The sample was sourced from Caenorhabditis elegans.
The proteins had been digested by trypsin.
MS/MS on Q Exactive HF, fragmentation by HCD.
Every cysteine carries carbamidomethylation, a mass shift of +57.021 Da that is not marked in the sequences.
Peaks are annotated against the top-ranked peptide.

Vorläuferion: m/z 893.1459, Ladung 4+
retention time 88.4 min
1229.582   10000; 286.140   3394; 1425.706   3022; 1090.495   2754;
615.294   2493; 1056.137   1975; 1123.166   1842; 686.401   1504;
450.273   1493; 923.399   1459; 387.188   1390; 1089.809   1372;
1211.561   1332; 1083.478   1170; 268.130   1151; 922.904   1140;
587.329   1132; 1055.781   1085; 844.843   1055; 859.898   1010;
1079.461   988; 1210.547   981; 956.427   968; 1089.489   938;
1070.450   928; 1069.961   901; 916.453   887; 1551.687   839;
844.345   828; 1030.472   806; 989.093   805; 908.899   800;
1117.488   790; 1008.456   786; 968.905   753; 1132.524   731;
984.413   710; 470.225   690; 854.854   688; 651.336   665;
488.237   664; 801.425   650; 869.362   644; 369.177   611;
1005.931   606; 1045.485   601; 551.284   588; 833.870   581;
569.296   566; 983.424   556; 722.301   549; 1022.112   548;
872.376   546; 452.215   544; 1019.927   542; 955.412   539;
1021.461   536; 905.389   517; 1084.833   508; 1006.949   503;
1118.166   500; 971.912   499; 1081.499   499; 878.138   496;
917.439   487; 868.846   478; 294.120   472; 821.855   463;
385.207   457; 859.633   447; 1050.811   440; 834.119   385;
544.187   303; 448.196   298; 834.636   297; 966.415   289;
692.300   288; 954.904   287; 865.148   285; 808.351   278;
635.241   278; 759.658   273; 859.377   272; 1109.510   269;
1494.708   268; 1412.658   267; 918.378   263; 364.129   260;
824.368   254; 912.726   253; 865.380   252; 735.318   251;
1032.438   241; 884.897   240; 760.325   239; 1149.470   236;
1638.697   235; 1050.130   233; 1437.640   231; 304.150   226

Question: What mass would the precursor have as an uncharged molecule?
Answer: The m/z less the proton mass (1.00728), all multiplied by 4, is 3568.554 Da.

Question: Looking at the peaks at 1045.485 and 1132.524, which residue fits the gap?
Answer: The residue mass of serine (S) is 87.032, which matches the gap of 87.039.

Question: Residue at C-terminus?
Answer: Lysine, symbol K.

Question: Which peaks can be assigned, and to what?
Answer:
* 450.273 = y4
* 587.329 = y5
* 686.401 = y6
* 801.425 = y7
* 916.453 = y8
* 1045.485 = y9
* 1132.524 = y10
* 1229.582 = y11
* 615.294 = y11 2+
* 1425.706 = y13
* 865.380 = y15 2+
* 908.899 = y16 2+
* 966.415 = y17 2+
* 1079.461 = y19 2+
* 955.412 = y24 3+
* 989.093 = y25 3+
* 1022.112 = y26 3+
* 1055.781 = y27 3+
* 1089.489 = y28 3+
* 1123.166 = y29 3+
* 304.150 = b3
* 1412.658 = b12
* 1211.561 = y11-H2O
* 1494.708 = y14-H3PO4
* 859.898 = y16-H3PO4 2+
* 917.439 = y17-H3PO4 2+
* 1030.472 = y19-H3PO4 2+
* 1070.450 = y19-H2O 2+
* 286.140 = b3-H2O
* 387.188 = b4-H2O
* 488.237 = b5-H2O
* 364.129 = internal S(ph)PV
* 544.187 = internal PSEDD

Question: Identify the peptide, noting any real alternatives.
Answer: TTTTTVTEERYEPEDSHS(ph)PVPSEDDVHGFVK
Conf.: 0.90
Close rivals: TTTTTVTEERYEPEDS(ph)HSPVPSEDDVHGFVK (0.05)

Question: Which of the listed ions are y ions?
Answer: y4, y5, y6, y7, y8, y9, y10, y11, y13, y15, y16, y17, y19, y24, y25, y26, y27, y28 and y29.

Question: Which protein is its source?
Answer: AO13 ankyrin (unc-44, Q17343), residues 4748 to 4778.

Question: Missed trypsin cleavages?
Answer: 1 (after R10).